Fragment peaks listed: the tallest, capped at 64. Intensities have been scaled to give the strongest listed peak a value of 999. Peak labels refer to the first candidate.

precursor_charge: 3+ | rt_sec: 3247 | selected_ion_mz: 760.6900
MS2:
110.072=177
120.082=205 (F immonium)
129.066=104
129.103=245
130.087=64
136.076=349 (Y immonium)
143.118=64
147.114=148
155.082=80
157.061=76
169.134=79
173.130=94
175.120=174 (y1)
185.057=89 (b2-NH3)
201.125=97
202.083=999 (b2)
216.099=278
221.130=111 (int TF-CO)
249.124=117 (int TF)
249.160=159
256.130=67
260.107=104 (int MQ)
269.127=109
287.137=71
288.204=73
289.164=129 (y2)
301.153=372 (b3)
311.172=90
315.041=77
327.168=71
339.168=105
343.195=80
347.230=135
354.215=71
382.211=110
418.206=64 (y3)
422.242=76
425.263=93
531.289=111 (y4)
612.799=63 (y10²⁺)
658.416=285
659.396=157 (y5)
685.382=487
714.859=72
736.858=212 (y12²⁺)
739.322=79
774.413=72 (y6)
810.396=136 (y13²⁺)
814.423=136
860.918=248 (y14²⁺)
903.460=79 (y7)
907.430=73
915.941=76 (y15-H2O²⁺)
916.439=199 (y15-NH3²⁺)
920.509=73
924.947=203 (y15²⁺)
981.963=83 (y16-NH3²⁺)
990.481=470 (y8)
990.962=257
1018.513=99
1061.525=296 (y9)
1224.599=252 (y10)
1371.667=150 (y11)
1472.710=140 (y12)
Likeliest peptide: SNVMQTFTFYASEDKLENR (good)
Modified residues: none; Elemental formula: C99H150N26O34S; Bonds covered: 17 of 18; Precursor neutral mass: 2279.048 Da; Stretches of unproven order: S1-N2

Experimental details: Organism(s): Homo sapiens. The technique used to fragment the peptides was HCD.